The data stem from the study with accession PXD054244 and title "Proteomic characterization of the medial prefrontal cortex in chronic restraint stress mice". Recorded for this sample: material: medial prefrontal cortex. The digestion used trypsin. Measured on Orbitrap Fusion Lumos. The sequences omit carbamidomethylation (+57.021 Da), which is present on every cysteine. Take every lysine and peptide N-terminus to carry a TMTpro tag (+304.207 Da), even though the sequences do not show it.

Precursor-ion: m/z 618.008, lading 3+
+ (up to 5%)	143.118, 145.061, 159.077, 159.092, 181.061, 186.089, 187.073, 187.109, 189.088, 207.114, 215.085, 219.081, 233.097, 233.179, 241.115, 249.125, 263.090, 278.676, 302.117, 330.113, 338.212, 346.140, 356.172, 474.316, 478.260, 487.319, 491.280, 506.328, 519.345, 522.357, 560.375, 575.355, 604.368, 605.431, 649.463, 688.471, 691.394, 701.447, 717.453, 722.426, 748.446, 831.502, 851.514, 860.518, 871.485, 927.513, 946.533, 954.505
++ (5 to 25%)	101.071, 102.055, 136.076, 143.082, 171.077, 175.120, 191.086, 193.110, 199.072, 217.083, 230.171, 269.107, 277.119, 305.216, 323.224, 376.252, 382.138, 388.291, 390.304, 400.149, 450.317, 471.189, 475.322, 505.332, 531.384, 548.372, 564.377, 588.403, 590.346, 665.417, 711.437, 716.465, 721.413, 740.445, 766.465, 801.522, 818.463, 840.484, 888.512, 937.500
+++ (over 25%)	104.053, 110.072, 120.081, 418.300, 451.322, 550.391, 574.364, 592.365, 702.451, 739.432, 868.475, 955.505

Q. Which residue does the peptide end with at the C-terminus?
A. K = lysine.

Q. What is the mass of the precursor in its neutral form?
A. 1851.002 Da, which is the difference m/z − 1.00728 multiplied by 3.

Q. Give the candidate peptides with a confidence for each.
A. LSSFESMTDVK, 99%

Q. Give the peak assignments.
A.
451.322	y1
120.081	imm(F)
550.391	y2
592.365	b3
868.475	b5
739.432	b4
104.053	imm(M)
418.300	b1
955.505	b6
102.055	imm(E)
937.500	b6-H2O
665.417	y3
305.216	whole tag
766.465	y4
711.437	a4
505.332	b2
390.304	a1
191.086	internal SM-CO
840.484	a5
217.083	internal ES
277.119	internal FE
199.072	internal ES-H2O
219.081	internal SM
189.088	internal ES-CO
487.319	b2-H2O
249.125	internal FE-CO
927.513	a6
215.085	internal MT-H2O
233.097	internal MT

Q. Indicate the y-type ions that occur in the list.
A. y1, y2, y3 and y4.

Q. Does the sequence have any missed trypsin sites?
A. None.

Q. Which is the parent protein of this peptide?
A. Lysosomal-trafficking regulator (Lyst, P97412), residues 3268 to 3278 (not unique: other genes encoding it, 1).